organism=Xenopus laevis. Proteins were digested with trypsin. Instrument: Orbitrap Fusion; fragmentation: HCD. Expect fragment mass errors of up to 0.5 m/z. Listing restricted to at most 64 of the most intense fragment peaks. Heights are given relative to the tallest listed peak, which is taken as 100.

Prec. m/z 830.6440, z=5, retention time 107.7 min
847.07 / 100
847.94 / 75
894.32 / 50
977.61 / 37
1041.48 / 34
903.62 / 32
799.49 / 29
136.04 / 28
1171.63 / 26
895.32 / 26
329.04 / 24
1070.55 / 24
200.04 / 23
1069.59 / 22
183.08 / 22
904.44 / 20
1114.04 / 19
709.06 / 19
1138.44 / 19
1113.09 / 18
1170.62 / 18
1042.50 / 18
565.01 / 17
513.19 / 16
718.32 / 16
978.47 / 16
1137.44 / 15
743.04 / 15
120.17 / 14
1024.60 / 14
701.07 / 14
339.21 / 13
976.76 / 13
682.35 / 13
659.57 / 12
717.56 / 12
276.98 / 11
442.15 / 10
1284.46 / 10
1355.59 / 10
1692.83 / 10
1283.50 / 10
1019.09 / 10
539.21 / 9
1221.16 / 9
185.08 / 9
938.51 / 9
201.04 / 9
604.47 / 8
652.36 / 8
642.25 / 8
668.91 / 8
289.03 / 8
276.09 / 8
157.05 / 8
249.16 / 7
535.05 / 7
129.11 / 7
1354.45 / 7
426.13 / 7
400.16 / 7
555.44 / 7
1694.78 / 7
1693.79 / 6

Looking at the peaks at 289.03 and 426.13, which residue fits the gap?
Peak-to-peak difference 137.10; matches histidine (H), residue mass 137.06.

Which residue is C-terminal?
R, that is, arginine.

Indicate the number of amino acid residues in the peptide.
38 residues.

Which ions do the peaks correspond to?
m/z 289.03: y3 +GGR
m/z 426.13: y4 +H
m/z 682.35: y6 +KQ
m/z 894.32: y8 +PD
m/z 1041.48: y9 +F
m/z 1283.50: y11 +EL
m/z 642.25: y11^2
m/z 1692.83: y15
m/z 847.07: y15^2
m/z 903.62: y16^2 +L
m/z 1069.59: y20^2
m/z 1113.09: y21^2 +S
m/z 1170.62: y22^2 +D
m/z 200.04: b2 +AQ
m/z 329.04: b3 +E
m/z 442.15: b4 +I
m/z 513.19: b5 +A
m/z 1024.60: b9
m/z 718.32: b13^2
m/z 799.49: b14^2 +Y
m/z 157.05: y1-18
m/z 183.08: b2-17
m/z 1137.44: b10 or y10-17
m/z 136.04: imm. Y
m/z 895.32: y8 13C
m/z 1042.50: y9 13C

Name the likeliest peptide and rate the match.
AQEIAIQNRLPTVYLVDSGGAFLPLQAELFPDKQHGGR
Confidence: very strong, 99%

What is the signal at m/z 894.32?
The m/z 894.32 peak is y8, meaning the last 8 residues (PDKQHGGR), charge 1+.

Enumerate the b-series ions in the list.
b2, b3, b4, b5, b9, b13 and b14.